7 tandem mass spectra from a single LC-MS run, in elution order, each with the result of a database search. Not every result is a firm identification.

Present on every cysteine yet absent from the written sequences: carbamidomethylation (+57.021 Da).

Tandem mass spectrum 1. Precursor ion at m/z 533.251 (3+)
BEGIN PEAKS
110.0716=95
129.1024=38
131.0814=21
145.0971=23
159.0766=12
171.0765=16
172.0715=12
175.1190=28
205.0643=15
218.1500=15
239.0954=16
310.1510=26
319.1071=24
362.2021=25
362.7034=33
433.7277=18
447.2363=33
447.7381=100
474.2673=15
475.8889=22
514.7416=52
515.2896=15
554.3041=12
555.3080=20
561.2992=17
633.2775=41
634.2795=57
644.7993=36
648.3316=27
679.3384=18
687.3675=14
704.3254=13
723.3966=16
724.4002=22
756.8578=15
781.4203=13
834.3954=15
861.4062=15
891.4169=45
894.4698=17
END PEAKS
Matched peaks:
110.0716,immonium H
514.7416,y10 2+
891.4169,y9
644.7993,y12 2+
175.1190,y1
648.3316,y6
310.1510,b3
145.0971,a2
475.8889,y13 3+
561.2992,y5
834.3954,y8
474.2673,y4
704.3254,y13-H2O 2+
Proposed peptide: TAHPYHGGESSGLER
Reliability: 99%
Modified residues: none | Molecular formula: C67H100N22O24 | Bond coverage: 9 of 14

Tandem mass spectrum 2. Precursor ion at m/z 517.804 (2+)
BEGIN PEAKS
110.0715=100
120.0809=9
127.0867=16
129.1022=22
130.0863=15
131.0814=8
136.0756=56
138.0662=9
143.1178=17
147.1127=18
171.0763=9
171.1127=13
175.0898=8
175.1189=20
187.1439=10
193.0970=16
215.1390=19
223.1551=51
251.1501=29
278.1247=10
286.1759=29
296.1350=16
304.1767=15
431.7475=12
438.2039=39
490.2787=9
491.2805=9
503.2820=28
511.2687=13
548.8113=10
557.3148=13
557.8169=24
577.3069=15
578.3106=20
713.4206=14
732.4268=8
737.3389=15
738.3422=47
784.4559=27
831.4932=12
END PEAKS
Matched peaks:
110.0715,immonium H
223.1551,a2
251.1501,b2
503.2820,y5
784.4559,y8
129.1022,y1-H2O
147.1127,y1
130.0863,y1-NH3
304.1767,b3-H2O
713.4206,y7
Proposed peptide: HIAPLPSTAK
Reliability: 85%
Modified residues: none | Molecular formula: C47H79N13O13 | Bond coverage: 4 of 9

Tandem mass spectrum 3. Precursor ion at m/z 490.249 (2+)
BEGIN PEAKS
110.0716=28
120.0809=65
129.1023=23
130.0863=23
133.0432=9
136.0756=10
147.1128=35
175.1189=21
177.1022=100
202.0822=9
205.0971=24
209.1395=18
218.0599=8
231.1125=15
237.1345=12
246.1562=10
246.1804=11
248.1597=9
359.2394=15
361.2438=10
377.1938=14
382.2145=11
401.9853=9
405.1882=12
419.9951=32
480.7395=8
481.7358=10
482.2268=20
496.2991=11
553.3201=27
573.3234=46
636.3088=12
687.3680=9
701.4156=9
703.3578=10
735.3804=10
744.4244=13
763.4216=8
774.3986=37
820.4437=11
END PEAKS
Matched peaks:
177.1022,a2
120.0809,immonium F
573.3234,y5
774.3986,y7
147.1128,y1
205.0971,b2
130.0863,y1-NH3
129.1023,y1-H2O
361.2438,y3
248.1597,y2
202.0822,internal SN
687.3680,y6
480.7395,p-H2O 2+
Proposed peptide: GFSNPDLTK picked at isotope +1
Reliability: 99%
Modified residues: none | Molecular formula: C43H67N11O15 | Bond coverage: 6 of 8

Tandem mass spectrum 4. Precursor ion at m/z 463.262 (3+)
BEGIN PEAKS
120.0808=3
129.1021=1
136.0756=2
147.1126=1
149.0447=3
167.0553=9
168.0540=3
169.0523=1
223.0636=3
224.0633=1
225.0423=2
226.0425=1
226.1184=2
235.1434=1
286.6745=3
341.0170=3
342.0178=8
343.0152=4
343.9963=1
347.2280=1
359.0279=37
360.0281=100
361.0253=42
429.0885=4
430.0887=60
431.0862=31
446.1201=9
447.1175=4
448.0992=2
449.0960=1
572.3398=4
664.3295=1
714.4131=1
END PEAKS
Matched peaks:
572.3398,y5
120.0808,immonium F
286.6745,y5 2+
714.4131,y7
129.1021,y1-H2O
147.1126,y1
347.2280,y3
Proposed peptide: FQK[GG]GVAAPQLSK
Reliability: 55%

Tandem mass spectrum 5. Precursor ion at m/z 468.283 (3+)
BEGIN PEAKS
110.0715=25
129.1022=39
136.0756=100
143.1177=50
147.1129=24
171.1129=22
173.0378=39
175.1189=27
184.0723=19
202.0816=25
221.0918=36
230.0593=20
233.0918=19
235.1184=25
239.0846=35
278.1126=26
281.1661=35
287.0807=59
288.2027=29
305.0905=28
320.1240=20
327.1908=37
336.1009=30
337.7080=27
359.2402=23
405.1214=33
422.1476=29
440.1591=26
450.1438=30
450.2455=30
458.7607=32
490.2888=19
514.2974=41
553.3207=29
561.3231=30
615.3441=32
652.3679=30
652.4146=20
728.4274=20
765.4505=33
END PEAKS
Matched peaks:
514.2974,y4
281.1661,b5 2+
615.3441,y5
561.3231,b5
288.2027,y2
337.7080,b6 2+
175.1189,y1
110.0715,immonium H
728.4274,y6
490.2888,b4
Proposed peptide: VRPHALITPEIR picked at isotope +1
Reliability: 99%
Modified residues: none | Molecular formula: C63H108N20O16 | Bond coverage: 7 of 11

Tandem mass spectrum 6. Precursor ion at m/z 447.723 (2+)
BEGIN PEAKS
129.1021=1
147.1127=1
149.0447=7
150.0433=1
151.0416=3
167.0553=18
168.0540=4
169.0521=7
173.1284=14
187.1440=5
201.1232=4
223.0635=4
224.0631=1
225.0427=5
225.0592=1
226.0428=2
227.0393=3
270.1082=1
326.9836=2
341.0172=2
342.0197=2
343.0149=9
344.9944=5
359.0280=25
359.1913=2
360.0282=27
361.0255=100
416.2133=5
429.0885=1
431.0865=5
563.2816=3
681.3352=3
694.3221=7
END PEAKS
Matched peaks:
173.1284,a2
694.3221,y6
416.2133,y4
201.1232,b2
563.2816,y5
359.1913,y3
129.1021,y1-H2O
147.1127,y1
Proposed peptide: SIMFGPDK
Reliability: 90%
Modified residues: none | Molecular formula: C40H63N9O12S | Bond coverage: 5 of 7

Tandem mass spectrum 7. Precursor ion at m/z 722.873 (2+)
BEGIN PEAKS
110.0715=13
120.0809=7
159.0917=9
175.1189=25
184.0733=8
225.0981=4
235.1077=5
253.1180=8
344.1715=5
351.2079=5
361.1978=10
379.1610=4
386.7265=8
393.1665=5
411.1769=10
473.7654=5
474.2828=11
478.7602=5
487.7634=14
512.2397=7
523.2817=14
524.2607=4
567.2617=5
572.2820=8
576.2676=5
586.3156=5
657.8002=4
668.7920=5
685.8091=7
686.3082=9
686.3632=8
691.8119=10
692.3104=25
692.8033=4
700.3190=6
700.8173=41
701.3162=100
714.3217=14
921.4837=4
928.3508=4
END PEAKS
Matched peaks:
523.2817,b9 2+
487.7634,b8 2+
110.0715,immonium H
411.1769,b3
159.0917,immonium W
253.1180,y2
120.0809,immonium F
235.1077,y2-H2O
393.1665,b3-H2O
478.7602,b8-H2O 2+
586.3156,y10 2+
524.2607,b4
921.4837,y8
Proposed peptide: WSHLLLSHAFSF
Reliability: 99%
Modified residues: none | Molecular formula: C71H97N17O16 | Bond coverage: 6 of 11

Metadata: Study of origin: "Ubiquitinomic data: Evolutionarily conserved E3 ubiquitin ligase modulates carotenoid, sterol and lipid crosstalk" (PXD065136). Origin (species): Phaffia rhodozyma. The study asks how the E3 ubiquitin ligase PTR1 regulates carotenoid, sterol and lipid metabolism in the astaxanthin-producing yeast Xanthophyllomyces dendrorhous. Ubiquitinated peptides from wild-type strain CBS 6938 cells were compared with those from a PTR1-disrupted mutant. Proteins were extracted from 12 h cultures in urea buffer, alkylated with iodoacetamide, digested with trypsin and desalted on C18. K-ε-GG peptides were enriched by antibody. Analysis used nanoLC C18 on a Q Exactive HF-X in positive mode, DDA top20 with HCD. The sample: strain: CBS 6938; material: cells; time: 12 h culture; extract: K-ε-GG ubiquitin remnant peptide enrichment. Protease for the digest: trypsin. Instrument: Q Exactive HF-X; fragmentation: HCD.